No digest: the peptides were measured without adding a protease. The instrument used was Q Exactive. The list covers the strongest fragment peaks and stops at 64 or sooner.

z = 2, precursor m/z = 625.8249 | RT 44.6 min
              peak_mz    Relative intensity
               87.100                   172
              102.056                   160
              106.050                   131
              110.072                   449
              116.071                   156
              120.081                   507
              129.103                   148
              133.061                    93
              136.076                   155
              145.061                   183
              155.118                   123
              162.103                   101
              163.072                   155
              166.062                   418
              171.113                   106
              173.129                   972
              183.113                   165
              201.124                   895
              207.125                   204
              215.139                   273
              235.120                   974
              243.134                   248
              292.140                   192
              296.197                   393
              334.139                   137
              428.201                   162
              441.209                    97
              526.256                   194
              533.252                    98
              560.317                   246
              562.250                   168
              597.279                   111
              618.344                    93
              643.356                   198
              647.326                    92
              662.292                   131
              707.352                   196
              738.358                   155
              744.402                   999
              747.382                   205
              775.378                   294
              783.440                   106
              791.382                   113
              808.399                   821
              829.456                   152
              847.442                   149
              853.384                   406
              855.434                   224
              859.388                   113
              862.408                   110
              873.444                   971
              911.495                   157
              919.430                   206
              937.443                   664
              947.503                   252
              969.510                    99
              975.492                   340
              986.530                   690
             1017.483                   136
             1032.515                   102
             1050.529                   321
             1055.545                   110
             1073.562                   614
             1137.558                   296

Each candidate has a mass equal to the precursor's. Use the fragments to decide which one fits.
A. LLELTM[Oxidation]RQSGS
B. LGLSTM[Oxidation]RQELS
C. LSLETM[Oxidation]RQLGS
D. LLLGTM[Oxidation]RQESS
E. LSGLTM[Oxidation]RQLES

C, that is, LSLETM[Oxidation]RQLGS.

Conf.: firm, 99%
Peak labels: imm(E) 102.056 | y1 106.050 | y2-H2O 145.061 | y2 163.072 | a2 173.129 | b2-H2O 183.113 | b2 201.124 | b3-H2O 296.197 | internal TM[Oxidation]RQ 533.252 | y5 560.317 | y6-CH4SO 643.356 | y6 707.352 | y7-CH4SO 744.402 | b7-CH4SO 783.440 | y7 808.399 | b7 847.442 | y8-CH4SO 873.444 | b8-CH4SO 911.495 | y8-H2O 919.430 | y8 937.443 | a8 947.503 | b8 975.492 | y9-CH4SO 986.530 | y9-H2O 1032.515 | y9 1050.529 | y10-CH4SO 1073.562 | y10 1137.558